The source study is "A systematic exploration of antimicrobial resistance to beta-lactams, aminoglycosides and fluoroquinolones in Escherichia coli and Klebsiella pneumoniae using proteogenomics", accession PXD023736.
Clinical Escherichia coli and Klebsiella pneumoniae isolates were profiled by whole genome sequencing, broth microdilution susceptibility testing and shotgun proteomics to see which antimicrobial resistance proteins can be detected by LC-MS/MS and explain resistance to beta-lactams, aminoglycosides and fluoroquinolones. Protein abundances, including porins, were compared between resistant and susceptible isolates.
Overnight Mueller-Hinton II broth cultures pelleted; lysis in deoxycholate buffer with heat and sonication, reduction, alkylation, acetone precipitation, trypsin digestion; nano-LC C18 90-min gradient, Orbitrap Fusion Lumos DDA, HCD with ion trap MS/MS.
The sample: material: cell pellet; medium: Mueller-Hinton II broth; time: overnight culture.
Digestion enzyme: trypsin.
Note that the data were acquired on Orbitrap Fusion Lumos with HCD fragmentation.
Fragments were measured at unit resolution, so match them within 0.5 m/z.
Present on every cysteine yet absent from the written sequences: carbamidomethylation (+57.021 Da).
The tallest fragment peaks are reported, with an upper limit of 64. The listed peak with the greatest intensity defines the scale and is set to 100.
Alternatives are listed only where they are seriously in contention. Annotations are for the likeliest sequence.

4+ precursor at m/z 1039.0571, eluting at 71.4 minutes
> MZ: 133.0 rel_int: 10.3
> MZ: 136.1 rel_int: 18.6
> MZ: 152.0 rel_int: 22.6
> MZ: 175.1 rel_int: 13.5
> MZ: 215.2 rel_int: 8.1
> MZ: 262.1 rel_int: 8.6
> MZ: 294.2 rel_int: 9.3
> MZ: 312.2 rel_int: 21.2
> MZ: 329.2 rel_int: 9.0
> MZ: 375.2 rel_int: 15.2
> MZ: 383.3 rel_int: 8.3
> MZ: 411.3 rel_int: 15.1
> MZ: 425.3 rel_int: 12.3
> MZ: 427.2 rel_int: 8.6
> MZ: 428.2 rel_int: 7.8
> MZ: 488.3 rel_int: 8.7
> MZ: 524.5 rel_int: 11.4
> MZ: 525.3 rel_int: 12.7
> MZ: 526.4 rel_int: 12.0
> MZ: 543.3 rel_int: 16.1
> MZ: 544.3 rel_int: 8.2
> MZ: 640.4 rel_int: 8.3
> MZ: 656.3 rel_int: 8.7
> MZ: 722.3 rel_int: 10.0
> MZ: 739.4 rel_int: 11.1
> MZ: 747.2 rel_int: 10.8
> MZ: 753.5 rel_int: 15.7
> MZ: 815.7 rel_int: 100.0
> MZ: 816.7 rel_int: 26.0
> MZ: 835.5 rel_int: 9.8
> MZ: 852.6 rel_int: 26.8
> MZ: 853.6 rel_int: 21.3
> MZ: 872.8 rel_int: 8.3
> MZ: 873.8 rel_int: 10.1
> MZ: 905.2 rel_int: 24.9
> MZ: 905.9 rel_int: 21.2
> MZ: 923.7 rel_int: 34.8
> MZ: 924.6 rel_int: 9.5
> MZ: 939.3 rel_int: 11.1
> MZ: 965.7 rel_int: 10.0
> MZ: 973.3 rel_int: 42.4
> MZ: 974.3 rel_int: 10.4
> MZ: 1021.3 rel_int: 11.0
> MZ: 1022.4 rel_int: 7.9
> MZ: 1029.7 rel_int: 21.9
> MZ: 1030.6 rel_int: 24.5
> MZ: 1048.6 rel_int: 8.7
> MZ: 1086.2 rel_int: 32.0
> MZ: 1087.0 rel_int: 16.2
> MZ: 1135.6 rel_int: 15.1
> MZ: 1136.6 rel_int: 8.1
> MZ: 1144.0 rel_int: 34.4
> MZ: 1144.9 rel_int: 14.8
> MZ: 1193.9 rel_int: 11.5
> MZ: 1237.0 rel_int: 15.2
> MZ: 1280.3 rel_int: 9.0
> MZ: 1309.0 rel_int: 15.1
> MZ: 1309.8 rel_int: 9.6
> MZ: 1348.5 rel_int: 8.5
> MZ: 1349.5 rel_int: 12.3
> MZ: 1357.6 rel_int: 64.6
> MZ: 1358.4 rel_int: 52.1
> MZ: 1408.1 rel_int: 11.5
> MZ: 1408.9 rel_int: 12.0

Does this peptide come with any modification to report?
No.

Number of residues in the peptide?
Residue count: 39.

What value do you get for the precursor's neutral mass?
4152.199 Da, from (m/z − 1.00728) × 4.

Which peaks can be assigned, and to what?
175.1	y1 +R
375.2	y3 +AE
488.3	y4 +L
747.2	y14(2+)
815.7	y15(2+) +H
923.7	y17(2+) +TD
973.3	y18(2+) +V
1029.7	y19(2+) +L
1086.2	y20(2+) +I
1144.0	y21(2+) +D
1237.0	y23(2+) +SV
1280.3	y24(2+) +S
1309.0	y25(2+) +G
1357.6	y26(2+) +P
312.2	b3 +IPT
425.3	b4 +L
524.5	b5 +V
753.5	b7 +DN
852.6	b8 +V
965.7	b9 +L
1135.6	y10-NH3
294.2	b3-H2O
835.5	b8-NH3
1048.6	b20(2+) or b10-H2O
1136.6	y10-NH3 13C

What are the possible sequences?
IPTLVDNVLTCITPGSSVDILVTDHGIAVNPARPELAER
Confidence: secure

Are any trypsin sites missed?
Missed sites: 0.

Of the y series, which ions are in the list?
y1, y3, y4, y14, y15, y17, y18, y19, y20, y21, y23, y24, y25 and y26.

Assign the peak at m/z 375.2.
The peak at m/z 375.2 belongs to y3, i.e. the last 3 residues (AER), charge 1+.